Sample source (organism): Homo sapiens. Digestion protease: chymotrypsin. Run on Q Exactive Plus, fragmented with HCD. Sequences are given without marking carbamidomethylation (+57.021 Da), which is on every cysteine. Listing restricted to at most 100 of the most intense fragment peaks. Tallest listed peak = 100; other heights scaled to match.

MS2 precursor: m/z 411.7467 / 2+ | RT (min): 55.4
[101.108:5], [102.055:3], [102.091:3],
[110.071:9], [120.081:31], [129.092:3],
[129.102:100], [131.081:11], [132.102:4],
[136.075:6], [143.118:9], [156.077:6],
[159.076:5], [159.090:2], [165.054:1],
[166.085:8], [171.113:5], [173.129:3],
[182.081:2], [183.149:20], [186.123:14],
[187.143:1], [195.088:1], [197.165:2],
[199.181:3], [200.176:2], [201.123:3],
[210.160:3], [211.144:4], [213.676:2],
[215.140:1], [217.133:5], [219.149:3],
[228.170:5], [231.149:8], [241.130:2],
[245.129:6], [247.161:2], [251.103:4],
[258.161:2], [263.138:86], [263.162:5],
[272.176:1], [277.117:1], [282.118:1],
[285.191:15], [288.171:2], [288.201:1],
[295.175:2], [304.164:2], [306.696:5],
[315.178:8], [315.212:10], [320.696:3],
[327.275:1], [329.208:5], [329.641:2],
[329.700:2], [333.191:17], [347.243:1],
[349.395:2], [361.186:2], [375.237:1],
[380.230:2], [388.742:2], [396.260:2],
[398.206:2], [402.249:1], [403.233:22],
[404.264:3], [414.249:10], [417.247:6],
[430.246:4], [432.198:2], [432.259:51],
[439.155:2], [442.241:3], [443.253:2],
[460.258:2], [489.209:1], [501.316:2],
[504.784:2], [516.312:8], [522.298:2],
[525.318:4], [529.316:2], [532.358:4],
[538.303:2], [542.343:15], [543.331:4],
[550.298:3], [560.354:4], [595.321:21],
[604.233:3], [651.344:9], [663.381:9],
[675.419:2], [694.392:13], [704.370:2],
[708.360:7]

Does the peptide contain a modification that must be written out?
No.

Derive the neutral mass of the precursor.
The calculation (m/z − 1.00728) × 2 returns 821.479 Da.

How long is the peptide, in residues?
Peptide length = 7 residues.

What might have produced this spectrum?
KVGKFPF, probability 98%

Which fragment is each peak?
* 101.108 = a1
* 120.081 = imm. F
* 166.085 = y1
* 200.176 = a2
* 210.160 = b2-H2O
* 211.144 = b2-NH3
* 228.170 = b2
* 245.129 = y2-H2O
* 263.138 = y2
* 285.191 = b3
* 320.696 = b6-NH3^2
* 329.208 = b6^2
* 333.191 = int GKF
* 396.260 = b4-NH3
* 403.233 = parent-NH3^2
* 430.246 = int GKFP
* 432.259 = int VGKF
* 532.358 = a5
* 538.303 = y4
* 542.343 = b5-H2O
* 543.331 = b5-NH3
* 560.354 = b5
* 595.321 = y5
* 694.392 = y6